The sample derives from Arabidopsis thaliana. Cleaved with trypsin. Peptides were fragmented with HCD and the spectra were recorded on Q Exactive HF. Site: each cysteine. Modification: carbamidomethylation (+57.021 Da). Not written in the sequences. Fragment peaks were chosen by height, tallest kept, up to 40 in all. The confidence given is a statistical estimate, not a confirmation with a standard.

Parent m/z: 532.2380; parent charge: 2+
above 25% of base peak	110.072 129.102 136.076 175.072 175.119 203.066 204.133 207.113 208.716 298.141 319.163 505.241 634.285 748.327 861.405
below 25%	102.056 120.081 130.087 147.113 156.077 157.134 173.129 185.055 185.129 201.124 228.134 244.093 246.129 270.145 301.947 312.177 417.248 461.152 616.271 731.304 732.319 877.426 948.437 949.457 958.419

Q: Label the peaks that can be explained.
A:
mz,ion
147.113,y1
204.133,y2
319.163,y3
505.241,y4
634.285,y5
748.327,y6
861.405,y7
948.437,y8
203.066,b2
129.102,y1-H2O
130.087,y1-NH3
616.271,y5-H2O
731.304,y6-NH3
185.055,b2-H2O
298.141,b3-H2O
175.072,a2
173.129,int(SL-CO)
201.124,int(SL)
228.134,int(LN)
244.093,int(NE)
102.056,Imm-E

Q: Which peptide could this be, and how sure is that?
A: DSLNEWDGK
Confidence: 99%

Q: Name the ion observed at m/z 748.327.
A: m/z 748.327 is due to y6, that is, the last 6 residues (NEWDGK), charge 1+.

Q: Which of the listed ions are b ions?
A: b2.

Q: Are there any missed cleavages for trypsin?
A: No.

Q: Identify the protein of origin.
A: Glutamate decarboxylase (AT9943_LOCUS11328, A0A7G2ER20), residues 416 to 424; the same sequence is also encoded elsewhere (other genes: 10).